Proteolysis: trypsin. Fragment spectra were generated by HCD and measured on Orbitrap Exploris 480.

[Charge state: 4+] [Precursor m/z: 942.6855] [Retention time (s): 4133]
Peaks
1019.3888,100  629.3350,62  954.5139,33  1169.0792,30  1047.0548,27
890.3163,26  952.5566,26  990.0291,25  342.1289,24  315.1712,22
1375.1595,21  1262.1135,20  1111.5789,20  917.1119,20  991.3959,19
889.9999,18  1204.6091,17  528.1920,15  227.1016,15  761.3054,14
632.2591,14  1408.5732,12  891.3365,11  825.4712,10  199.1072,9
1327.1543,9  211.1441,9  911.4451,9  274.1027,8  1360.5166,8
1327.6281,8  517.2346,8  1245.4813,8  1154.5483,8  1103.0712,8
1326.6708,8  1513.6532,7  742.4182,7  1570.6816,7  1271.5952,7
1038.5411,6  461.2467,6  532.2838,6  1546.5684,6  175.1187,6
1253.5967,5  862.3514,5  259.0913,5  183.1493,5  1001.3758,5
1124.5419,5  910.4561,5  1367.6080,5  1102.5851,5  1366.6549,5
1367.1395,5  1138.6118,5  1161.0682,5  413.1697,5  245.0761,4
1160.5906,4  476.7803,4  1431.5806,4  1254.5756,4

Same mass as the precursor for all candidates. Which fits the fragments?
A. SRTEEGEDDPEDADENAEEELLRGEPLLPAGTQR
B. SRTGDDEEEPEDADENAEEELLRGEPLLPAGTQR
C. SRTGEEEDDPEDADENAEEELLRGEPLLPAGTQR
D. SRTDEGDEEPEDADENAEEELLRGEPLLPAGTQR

The answer is B. Looking at matched b and y ions, we get 26 for A, 29 for B, 26 for C and 27 for D.

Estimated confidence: very high, 99%
Ions assigned:
175.1187 → y1
461.2467 → y4
532.2838 → y5
629.3350 → y6
315.1712 → y6²⁺
742.4182 → y7
952.5566 → y9
476.7803 → y9²⁺
1138.6118 → y11
825.4712 → y15²⁺
889.9999 → y16²⁺
954.5139 → y17²⁺
990.0291 → y18²⁺
1047.0548 → y19²⁺
1111.5789 → y20²⁺
1169.0792 → y21²⁺
1204.6091 → y22²⁺
1262.1135 → y23²⁺
1375.1595 → y25²⁺
917.1119 → y25³⁺
517.2346 → b5
632.2591 → b6
761.3054 → b7
1019.3888 → b9
1245.4813 → b11
1360.5166 → b12
1546.5684 → b14
1408.5732 → b25²⁺
1513.6532 → b27²⁺
1038.5411 → y19-NH3²⁺
1103.0712 → y20-NH3²⁺
1160.5906 → y21-NH3²⁺
1253.5967 → y23-NH3²⁺
1366.6549 → y25-NH3²⁺
1001.3758 → b9-H2O
991.3959 → a9
183.1493 → internal PL-CO
199.1072 → internal EP-CO
211.1441 → internal PL
227.1016 → internal EP
245.0761 → internal DE
259.0913 → internal EE
274.1027 → internal TGD
342.1289 → internal PED
528.1920 → internal PEDAD